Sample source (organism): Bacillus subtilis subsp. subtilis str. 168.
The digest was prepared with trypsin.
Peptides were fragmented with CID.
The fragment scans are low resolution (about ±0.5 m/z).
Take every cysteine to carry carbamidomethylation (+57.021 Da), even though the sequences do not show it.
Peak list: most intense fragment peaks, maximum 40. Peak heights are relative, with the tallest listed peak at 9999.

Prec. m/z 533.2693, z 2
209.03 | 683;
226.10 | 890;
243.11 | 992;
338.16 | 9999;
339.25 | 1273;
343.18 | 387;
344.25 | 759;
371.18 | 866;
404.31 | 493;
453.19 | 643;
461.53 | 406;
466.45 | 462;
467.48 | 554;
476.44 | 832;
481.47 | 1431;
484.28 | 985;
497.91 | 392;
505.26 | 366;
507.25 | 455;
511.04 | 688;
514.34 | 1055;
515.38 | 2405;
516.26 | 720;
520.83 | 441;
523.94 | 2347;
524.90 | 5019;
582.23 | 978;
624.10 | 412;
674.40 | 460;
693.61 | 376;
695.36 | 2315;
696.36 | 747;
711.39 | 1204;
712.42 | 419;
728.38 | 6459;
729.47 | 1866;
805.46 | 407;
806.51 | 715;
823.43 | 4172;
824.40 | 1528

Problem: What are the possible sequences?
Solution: NKQLEDYR, probability 99%

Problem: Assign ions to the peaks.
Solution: 226.10 b2-NH3 | 243.11 b2 | 338.16 y2 | 343.18 a3 | 371.18 b3 | 453.19 y3 | 476.44 y7++ | 484.28 b4 | 582.23 y4 | 695.36 y5 | 696.36 y5 iso1 | 711.39 b6-NH3 | 712.42 b6-NH3 iso1 | 728.38 b6 | 729.47 b6 iso1 | 805.46 y6-H2O | 823.43 y6 | 824.40 y6 iso1

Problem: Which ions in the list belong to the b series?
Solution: b2, b3, b4 and b6.

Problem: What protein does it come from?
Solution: 5-methyltetrahydropteroyltriglutamate--homocysteine methyltransferase (metE, P80877), residues 136 to 143.